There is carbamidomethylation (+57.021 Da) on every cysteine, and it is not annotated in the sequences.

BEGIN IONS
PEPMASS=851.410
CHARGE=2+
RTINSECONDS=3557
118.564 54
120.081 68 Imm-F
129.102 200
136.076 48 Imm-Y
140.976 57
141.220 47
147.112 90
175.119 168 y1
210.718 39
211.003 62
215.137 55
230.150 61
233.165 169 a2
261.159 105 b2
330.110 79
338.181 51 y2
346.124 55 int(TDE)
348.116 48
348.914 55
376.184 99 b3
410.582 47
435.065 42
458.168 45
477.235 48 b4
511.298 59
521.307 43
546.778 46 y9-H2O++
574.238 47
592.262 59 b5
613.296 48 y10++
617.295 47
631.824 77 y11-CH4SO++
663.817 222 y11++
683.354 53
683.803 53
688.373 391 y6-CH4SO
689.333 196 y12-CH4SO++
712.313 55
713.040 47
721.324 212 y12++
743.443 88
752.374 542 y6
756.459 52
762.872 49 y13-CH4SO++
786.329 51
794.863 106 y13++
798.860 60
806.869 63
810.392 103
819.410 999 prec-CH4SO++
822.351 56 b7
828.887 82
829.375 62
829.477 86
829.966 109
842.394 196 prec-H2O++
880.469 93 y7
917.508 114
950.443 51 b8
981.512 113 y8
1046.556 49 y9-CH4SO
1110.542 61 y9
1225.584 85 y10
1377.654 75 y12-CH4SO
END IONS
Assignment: LFDTDETKPGM(ox)IYR
Probability: 99%
Molecular formula: C75H116N18O25S
Intensity explained: 67%
Bonds covered: 10 of 13
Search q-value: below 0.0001
From protein: SMP-30/Gluconolactonase/LRE-like region domain-containing protein (AXG93_4034s1000, A0A176WNF5)
Location: 122-135
Protein's organism: Marchantia polymorpha
Precursor neutral mass: 1700.805 Da
Order not shown by the fragments: P9-I12

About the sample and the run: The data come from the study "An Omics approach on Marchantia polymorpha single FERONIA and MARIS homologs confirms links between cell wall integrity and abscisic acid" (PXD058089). Sample from Marchantia polymorpha. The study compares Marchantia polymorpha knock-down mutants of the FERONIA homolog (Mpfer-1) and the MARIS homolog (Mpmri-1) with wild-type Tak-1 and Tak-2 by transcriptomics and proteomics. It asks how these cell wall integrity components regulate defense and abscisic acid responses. Cleaved with trypsin. The mass spectrometer used was Q Exactive Plus, with HCD as the fragmentation method.